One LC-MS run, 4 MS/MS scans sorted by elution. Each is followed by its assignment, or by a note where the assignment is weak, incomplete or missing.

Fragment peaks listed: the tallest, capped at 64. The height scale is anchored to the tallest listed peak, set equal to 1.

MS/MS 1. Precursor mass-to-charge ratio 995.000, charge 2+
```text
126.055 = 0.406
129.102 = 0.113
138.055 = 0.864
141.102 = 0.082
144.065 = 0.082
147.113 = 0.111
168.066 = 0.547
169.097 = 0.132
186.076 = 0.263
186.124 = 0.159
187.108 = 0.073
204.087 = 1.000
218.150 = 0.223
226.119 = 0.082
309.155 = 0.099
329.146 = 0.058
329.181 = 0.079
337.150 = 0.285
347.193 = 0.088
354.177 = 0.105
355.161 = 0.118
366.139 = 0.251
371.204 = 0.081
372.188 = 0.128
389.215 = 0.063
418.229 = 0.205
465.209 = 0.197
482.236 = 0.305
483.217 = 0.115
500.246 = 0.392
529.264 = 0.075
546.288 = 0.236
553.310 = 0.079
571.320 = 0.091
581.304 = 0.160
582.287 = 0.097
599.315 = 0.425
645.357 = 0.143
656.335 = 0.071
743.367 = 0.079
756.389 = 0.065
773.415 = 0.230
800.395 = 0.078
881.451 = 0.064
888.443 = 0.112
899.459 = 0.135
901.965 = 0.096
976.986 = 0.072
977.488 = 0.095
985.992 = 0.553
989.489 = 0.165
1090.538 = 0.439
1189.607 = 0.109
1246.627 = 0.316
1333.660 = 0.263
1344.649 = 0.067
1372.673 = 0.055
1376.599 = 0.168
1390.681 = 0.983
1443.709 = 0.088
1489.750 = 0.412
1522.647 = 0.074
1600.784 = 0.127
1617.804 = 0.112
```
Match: [Carbamidomethyl]-EGKQVGSGVTTDQVQAEAK
Probability: 0.60
Competing matches: EGK[Carbamidomethyl]QVGSGVTTDQVQAEAK (confidence 0.10)
The peaks do not settle the modification site.
Assignments for the first candidate: [(129.10, "y1-H2O"), (147.11, "y1"), (186.12, "int(GK)"), (218.15, "y2"), (329.15, "int(QAE)"), (329.18, "y3-H2O"), (347.19, "y3"), (354.18, "b3-H2O"), (355.16, "b3-NH3"), (372.19, "b3"), (418.23, "y4"), (482.24, "b4-H2O"), (483.22, "b4-NH3"), (500.25, "b4"), (529.26, "y5-NH3"), (546.29, "y5"), (571.32, "a5"), (581.30, "b5-H2O"), (582.29, "b5-NH3"), (599.32, "b5"), (645.36, "y6"), (656.34, "b6"), (743.37, "b7"), (756.39, "y7-NH3"), (773.42, "y7"), (800.40, "b8"), (881.45, "b9-H2O"), (888.44, "y8"), (899.46, "b9"), (901.97, "y18^2+"), (985.99, "prec-H2O^2+"), (989.49, "y9"), (1090.54, "y10"), (1189.61, "y11"), (1246.63, "y12"), (1333.66, "y13"), (1344.65, "b13"), (1372.67, "y14-H2O"), (1390.68, "y14"), (1443.71, "b14"), (1489.75, "y15"), (1600.78, "y16-NH3"), (1617.80, "y16")]

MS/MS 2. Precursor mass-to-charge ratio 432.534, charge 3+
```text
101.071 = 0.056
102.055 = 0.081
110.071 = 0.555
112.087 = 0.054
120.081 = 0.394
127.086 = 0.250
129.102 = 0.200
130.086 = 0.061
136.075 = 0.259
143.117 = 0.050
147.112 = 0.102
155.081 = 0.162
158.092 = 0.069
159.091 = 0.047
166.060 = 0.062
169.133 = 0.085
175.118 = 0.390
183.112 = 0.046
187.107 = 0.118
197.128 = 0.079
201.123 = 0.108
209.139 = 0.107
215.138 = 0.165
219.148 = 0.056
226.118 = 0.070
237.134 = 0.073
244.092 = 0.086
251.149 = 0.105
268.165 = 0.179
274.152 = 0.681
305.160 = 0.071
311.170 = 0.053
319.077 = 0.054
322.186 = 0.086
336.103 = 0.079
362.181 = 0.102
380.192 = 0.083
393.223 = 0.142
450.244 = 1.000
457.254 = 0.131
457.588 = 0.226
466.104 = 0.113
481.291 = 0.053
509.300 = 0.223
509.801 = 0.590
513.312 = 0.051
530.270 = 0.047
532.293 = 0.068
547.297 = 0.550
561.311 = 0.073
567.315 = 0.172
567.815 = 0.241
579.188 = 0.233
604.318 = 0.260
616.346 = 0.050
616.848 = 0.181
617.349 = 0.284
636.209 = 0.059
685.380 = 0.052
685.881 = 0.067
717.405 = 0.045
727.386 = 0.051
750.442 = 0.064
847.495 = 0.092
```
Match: LC[Cysteinyl]QDLGPGAFR
Probability: 0.90
Competing matches: nothing close
Matched intensity: 43%
Stretches of unproven order: L1-C2, Q3-D4
Assignments: [(101.07, "imm. Q"), (112.09, "imm. R-NH3"), (120.08, "imm. F"), (158.09, "y1-NH3"), (175.12, "y1"), (226.12, "int(PGA)"), (268.17, "int(LGP)"), (274.15, "y5^2+"), (305.16, "y2-NH3"), (322.19, "y2"), (336.10, "b2"), (393.22, "y3"), (450.24, "y4"), (466.10, "int(C[Cysteinyl]QD)"), (530.27, "y5-NH3"), (547.30, "y5"), (579.19, "b4"), (604.32, "y6"), (717.41, "y7")]

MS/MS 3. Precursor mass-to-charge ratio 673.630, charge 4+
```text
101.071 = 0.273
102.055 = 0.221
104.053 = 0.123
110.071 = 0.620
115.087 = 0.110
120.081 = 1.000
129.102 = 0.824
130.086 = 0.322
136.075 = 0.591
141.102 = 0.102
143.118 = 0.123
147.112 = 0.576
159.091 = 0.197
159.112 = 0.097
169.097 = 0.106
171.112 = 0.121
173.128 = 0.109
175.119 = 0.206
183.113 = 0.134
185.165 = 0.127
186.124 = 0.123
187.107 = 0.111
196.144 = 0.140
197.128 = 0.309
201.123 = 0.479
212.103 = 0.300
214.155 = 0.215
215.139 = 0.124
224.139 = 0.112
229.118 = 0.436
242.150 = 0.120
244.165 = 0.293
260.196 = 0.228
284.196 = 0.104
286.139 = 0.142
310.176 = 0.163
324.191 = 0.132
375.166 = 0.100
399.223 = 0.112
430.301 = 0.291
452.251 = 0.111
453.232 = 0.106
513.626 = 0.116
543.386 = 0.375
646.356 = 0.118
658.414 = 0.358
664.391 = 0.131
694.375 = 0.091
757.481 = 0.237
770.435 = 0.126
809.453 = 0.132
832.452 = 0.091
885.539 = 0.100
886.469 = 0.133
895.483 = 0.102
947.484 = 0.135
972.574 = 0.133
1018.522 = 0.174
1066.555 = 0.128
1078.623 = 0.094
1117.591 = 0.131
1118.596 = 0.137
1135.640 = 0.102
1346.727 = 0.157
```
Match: QLVEIEK[Carbamidomethyl]VVLHPNYSQVDIGLIK
Probability: 0.60
Competing matches: QLVEIEKVVLH[Carbamidomethyl]PNYSQVDIGLIK (confidence 0.10)
The peaks do not settle the modification site.
Assignments for the first candidate: [(101.07, "a1"), (102.06, "imm. E"), (110.07, "imm. H"), (129.10, "y1-H2O"), (130.09, "y1-NH3"), (136.08, "imm. Y"), (143.12, "int(IG-CO)"), (147.11, "y1"), (171.11, "int(IG)"), (201.12, "int(VE-CO)"), (212.10, "int(PN)"), (214.16, "a2"), (224.14, "b2-H2O"), (229.12, "int(VE)"), (242.15, "b2"), (260.20, "y2"), (284.20, "int(IGL)"), (286.14, "int(DIG)"), (324.19, "b3-NH3"), (375.17, "int(PNY)"), (399.22, "int(DIGL)"), (430.30, "y4"), (452.25, "b4-H2O"), (453.23, "b4-NH3"), (543.39, "y5"), (658.41, "y6"), (664.39, "b11-H2O^2+"), (694.38, "b6-H2O"), (757.48, "y7"), (770.44, "b13-NH3^2+"), (885.54, "y8"), (895.48, "b15-NH3^2+"), (972.57, "y9"), (1066.56, "b18-NH3^2+"), (1078.62, "b9-NH3"), (1118.60, "y10-NH3"), (1135.64, "y10"), (1346.73, "y12")]

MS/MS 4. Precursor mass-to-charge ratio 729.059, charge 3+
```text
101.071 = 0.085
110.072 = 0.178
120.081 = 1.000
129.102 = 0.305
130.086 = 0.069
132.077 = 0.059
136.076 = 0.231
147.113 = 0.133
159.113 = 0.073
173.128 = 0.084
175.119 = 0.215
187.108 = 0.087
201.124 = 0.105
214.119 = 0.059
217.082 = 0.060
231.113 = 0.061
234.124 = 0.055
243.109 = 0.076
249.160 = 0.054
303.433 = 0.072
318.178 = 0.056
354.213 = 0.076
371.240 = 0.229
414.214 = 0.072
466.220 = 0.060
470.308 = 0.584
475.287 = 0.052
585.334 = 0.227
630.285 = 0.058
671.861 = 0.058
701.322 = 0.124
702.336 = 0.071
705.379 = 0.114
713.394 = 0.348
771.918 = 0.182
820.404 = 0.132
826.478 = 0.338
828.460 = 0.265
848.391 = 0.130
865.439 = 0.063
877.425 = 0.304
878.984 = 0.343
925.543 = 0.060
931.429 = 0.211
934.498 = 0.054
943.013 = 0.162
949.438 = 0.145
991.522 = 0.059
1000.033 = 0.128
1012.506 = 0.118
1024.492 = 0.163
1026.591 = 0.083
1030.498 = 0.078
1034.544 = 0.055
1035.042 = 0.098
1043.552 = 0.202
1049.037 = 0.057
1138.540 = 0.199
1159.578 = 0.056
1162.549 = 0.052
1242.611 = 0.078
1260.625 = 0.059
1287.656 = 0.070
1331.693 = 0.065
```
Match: no peptide assigned

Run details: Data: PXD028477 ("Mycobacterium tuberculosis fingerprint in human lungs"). Species in the dataset: Homo sapiens and Mycobacterium tuberculosis H37Rv. Protein digestion was performed with trypsin. For these measurements the instrument was Q Exactive HF-X.